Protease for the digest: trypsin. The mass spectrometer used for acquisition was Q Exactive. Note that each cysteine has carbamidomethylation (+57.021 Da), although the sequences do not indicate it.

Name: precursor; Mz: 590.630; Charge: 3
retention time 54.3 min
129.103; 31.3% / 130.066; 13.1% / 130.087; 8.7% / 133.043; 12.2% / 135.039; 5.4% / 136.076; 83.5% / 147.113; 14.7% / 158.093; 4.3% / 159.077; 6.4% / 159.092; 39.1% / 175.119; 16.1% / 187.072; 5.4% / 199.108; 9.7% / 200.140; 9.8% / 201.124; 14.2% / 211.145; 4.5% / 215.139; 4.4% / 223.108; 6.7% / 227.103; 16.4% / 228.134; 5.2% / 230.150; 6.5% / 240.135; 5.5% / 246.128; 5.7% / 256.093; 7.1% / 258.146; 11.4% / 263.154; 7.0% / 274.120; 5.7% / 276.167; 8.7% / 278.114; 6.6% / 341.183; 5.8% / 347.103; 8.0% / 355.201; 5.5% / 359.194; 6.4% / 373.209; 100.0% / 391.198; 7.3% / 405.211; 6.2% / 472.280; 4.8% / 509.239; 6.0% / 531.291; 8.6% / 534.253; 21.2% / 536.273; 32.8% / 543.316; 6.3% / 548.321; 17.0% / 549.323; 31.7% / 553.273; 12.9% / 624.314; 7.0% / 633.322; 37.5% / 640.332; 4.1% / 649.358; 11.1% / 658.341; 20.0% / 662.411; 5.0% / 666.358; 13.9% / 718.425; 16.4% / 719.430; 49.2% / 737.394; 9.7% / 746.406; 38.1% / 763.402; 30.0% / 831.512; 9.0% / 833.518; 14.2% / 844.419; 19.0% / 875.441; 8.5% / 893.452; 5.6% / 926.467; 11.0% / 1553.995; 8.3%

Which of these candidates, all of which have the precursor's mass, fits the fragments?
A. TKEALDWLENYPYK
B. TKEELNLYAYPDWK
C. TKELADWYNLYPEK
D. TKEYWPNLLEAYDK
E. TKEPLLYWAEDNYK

C, namely TKELADWYNLYPEK.

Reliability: 0.99
Fragment ions:
  373.209 y3+
  136.076 immonium Y
  159.092 immonium W
  536.273 y4+
  129.103 y1-H2O+
  763.402 y6+
  658.341 b6+
  844.419 b7+
  227.103 internal-PE
  147.113 y1+
  258.146 y2-H2O+
  649.358 y5+
  926.467 y7+
  200.140 internal-NL-CO
  199.108 internal-PE-CO
  130.087 y1-NH3+
  391.198 internal-YNL
  263.154 b5-H2O++
  278.114 internal-YN
  230.150 b2+
  159.077 internal-AD-CO
  359.194 b3+
  543.316 b5+
  341.183 b3-H2O+
  355.201 y3-H2O+
  187.072 internal-AD
  228.134 internal-NL
  472.280 b4+
  640.332 b6-H2O+
Probably mixed in: GSHSLAIASSLLVEETR/3 at m/z 590.65, with y1+ 175.119, y2+ 276.167, y3+ 405.211, y4+ 534.253, b6+ 553.273, y5+ 633.322, b7+ 666.358, b8+ 737.394, y6+ 746.406